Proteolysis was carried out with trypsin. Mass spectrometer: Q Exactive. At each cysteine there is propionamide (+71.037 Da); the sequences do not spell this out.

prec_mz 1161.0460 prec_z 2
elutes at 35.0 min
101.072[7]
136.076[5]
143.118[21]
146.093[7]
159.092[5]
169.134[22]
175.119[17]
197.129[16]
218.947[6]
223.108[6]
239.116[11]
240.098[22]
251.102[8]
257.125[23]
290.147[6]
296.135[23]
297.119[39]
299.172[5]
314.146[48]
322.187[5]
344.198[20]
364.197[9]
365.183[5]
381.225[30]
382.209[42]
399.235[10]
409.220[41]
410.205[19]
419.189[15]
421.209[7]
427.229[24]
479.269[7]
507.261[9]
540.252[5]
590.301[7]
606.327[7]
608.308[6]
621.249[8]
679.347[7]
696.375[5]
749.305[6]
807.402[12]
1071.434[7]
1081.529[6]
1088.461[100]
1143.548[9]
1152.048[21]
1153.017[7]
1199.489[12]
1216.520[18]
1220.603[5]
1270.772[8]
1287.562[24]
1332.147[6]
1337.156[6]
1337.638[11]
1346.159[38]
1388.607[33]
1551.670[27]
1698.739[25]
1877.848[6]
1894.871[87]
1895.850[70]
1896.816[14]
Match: QQGIPVFYTAQPNQQSDEDR (prob. 99%)
Chemical formula: C99H149N29O36
Stretches of unproven order: P5-V6, P12-Q14, S16-D17
Fragment assignments: 1088.461 y9, 1894.871 y16, 314.146 b3, 409.220 b4-H2O, 297.119 b3-NH3, 1388.607 y12, 1551.670 y13, 1698.739 y14, 1287.562 y11, 427.229 b4, 296.135 b3-H2O, 257.125 b2, 240.098 b2-NH3, 169.134 internal PV-CO, 1152.048 p-H2O 2+, 344.198 internal PVF, 410.205 b4-NH3, 1216.520 y10, 175.119 y1, 197.129 internal PV, 419.189 y3, 1199.489 y10-NH3, 239.116 b2-H2O, 399.235 a4, 507.261 b5-NH3, 621.249 y5, 679.347 internal PVFYTA, 101.072 a1, 606.327 b6-NH3, 1071.434 y9-NH3, 1877.848 y16-NH3, 749.305 y6, 290.147 y2, 608.308 internal PVFYT, 136.076 Y immonium, 299.172 internal QGI